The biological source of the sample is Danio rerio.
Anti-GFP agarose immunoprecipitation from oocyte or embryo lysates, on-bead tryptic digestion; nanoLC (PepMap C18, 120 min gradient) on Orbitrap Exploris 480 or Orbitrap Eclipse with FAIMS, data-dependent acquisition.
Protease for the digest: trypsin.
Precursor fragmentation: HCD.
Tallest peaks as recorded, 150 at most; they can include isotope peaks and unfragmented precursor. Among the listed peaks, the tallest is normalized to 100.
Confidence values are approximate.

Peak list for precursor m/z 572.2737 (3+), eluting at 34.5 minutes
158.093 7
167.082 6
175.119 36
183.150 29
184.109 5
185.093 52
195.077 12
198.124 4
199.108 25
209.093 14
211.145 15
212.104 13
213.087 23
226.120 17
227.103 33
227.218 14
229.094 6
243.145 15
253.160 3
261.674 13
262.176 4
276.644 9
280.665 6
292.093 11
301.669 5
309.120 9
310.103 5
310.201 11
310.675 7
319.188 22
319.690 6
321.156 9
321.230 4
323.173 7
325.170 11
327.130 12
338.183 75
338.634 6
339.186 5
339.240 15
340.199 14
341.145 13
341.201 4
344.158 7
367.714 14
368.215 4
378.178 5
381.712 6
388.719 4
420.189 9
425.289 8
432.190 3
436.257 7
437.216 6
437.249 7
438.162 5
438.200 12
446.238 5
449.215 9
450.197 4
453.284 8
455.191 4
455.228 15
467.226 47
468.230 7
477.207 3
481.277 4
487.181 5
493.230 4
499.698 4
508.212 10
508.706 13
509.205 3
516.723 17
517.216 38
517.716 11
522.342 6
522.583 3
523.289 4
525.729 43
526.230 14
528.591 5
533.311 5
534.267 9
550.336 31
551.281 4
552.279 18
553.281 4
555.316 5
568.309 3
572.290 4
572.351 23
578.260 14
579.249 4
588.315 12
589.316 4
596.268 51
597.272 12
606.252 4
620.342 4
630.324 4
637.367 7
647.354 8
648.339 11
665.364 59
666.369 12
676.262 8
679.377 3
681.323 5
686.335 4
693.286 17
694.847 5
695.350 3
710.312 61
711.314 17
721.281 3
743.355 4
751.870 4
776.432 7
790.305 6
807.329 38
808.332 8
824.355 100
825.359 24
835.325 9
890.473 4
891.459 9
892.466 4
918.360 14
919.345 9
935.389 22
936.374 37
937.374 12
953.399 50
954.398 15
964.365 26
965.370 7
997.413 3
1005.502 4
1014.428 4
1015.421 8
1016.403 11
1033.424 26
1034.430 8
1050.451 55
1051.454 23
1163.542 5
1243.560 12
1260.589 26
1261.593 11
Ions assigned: 175.12 = y1 +R, 338.18 = y2 +Y, 467.23 = y3 +E, 596.27 = y4 +E, 710.31 = y5 +N, 824.36 = y6 +N, 953.40 = y7 +E, 477.21 = y7 2+, 1050.45 = y8 +P, 525.73 = y8 2+, 1163.54 = y9 +L, 1260.59 = y10 +P, 694.85 = y11 2+ +K, 751.87 = y12 2+ +N, 213.09 = b2 +DP, 327.13 = b3 +N, 455.23 = b4 +K, 552.28 = b5 +P, 276.64 = b5 2+, 665.36 = b6 +L, 381.71 = b7 2+ +P, 891.46 = b8 +E, 446.24 = b8 2+, 1005.50 = b9 +N, 158.09 = y1-NH3, 321.16 = y2-NH3, 449.22 = y3-H2O, 450.20 = y3-NH3, 578.26 = y4-H2O, 579.25 = y4-NH3, 693.29 = y5-NH3, 807.33 = y6-NH3, 935.39 = y7-H2O, 936.37 = y7-NH3, 1033.42 = y8-NH3, 516.72 = y8-H2O 2+, 517.22 = y8-NH3 2+, 1243.56 = y10-NH3, 686.34 = y11-NH3 2+, 743.36 = y12-NH3 2+, 195.08 = b2-H2O, 309.12 = b3-H2O, 310.10 = b3-NH3, 437.22 = b4-H2O, 438.20 = b4-NH3, 534.27 = b5-H2O, 647.35 = b6-H2O, 648.34 = b6-NH3, 185.09 = a2, 637.37 = a6, 183.15 = internal PL-CO, 184.11 = internal PN-CO, 199.11 = internal PE-CO, 209.09 = internal PE-H2O, 211.15 = internal PL, 212.10 = internal PN, 227.10 = internal PE, 229.09 = internal NN, 243.15 = internal NK, 339.24 = internal KPL, 340.20 = internal PNK, 341.15 = internal PEN, 437.25 = internal PNKP, 453.28 = internal NKPL, 455.19 = internal PENN, 487.18 = internal ENNE, 550.34 = internal PNKPL, 551.28 = internal PLPEN, 339.19 = y2 M+1, 341.20 = internal PNK M+1, 468.23 = y3 M+1, 517.72 = y8-NH3 2+ M+1, 526.23 = y8 2+ M+1, 553.28 = b5 M+1, 597.27 = y4 M+1, 666.37 = b6 M+1, 695.35 = y11 2+ M+1, 711.31 = y5 M+1, 808.33 = y6-NH3 M+1, 825.36 = y6 M+1, 892.47 = b8 M+1, 937.37 = y7-NH3 M+1, 954.40 = y7 M+1, 1034.43 = y8-NH3 M+1, 1051.45 = y8 M+1, 1261.59 = y10 M+1
Candidate: DPNKPLPENNEEYR
Posterior probability: 0.99
Mods: none
Molecular formula: C73H111N21O27
Precursor error: +2.0 ppm
Matched intensity: 77%
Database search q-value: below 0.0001
Protein: Lupus La protein isoform X1 (ssb, A0AC58JQB7)
Residues: 173-186
Protein's organism: Danio rerio
Observed mass: 1713.799 Da